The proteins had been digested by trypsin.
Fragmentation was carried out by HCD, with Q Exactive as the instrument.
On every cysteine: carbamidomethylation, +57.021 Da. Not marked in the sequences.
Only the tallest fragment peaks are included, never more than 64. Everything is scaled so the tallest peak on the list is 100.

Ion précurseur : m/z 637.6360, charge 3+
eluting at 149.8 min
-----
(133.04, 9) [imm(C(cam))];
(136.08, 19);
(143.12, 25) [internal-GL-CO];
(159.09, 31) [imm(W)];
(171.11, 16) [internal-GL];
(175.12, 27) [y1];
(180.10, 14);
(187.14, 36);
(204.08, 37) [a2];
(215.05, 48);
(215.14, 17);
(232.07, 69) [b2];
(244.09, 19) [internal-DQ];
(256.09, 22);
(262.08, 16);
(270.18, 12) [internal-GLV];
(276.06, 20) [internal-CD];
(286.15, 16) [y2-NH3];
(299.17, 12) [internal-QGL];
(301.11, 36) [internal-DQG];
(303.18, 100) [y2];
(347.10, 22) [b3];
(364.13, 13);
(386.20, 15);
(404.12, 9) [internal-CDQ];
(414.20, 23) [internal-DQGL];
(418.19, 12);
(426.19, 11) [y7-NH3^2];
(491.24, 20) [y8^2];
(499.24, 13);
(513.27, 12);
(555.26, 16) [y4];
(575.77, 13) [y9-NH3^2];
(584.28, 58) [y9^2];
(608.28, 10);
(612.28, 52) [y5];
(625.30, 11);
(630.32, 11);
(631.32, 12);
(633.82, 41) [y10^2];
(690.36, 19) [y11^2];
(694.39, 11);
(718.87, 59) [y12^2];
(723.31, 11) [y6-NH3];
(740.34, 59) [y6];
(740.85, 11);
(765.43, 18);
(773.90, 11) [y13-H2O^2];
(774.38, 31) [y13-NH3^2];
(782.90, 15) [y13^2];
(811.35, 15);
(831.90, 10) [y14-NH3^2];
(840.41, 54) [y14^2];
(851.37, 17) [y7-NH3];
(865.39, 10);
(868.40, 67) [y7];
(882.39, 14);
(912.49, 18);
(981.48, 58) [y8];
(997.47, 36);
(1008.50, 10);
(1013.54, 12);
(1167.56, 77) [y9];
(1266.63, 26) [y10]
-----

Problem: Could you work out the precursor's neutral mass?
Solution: Mass (neutral) 1909.886 Da, computed as (m/z − 1.00728) × 3.

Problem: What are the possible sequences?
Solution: ACDQGLVWLQQGHDQR
How sure: 99%
Other possibilities: nothing close
Another precursor seems to contribute: M[Oxidation]NTFAYIGSVR (2+), giving 262.08 = b2, 694.39 = y6, 765.43 = y7, 912.49 = y8, 1013.54 = y9